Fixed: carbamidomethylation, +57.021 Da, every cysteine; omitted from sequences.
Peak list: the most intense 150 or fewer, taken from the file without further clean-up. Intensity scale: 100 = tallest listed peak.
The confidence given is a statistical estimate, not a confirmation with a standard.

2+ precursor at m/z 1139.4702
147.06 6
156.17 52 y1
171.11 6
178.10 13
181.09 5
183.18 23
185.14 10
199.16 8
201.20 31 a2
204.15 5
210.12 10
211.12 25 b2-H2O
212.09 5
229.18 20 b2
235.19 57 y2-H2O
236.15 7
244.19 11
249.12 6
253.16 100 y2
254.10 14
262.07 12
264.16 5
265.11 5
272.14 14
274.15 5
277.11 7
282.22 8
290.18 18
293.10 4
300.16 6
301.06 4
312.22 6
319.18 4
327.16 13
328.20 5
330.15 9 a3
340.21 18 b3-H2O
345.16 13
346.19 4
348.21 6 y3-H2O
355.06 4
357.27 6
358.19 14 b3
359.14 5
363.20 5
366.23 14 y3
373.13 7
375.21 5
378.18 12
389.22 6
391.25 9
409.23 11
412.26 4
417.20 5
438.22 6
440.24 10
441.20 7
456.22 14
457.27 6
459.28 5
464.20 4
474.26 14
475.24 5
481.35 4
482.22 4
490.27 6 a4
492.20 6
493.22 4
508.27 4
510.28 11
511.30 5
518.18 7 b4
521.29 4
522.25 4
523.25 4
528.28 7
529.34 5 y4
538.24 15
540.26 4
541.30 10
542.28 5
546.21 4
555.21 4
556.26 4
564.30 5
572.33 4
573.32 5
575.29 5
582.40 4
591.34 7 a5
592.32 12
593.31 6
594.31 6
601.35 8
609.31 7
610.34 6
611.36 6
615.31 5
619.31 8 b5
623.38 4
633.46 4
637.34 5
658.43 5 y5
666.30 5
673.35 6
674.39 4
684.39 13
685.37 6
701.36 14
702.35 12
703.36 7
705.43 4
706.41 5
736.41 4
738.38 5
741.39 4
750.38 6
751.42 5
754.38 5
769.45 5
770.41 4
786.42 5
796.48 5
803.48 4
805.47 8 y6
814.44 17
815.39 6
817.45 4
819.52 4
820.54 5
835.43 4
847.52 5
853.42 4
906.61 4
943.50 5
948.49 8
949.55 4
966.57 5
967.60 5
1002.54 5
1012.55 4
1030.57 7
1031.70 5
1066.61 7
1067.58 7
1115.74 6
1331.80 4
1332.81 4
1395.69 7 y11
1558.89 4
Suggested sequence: EVECTTYSEICTM(ox)EYLPH [about even]; alternatively EVECTTYSEICTM(ox)EYIPH [about even]
The sequence fits with Ile and with Leu.

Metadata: enzyme=trypsin. Fragmentation was done with HCD. MS2 resolution: low (0.5 m/z tolerance).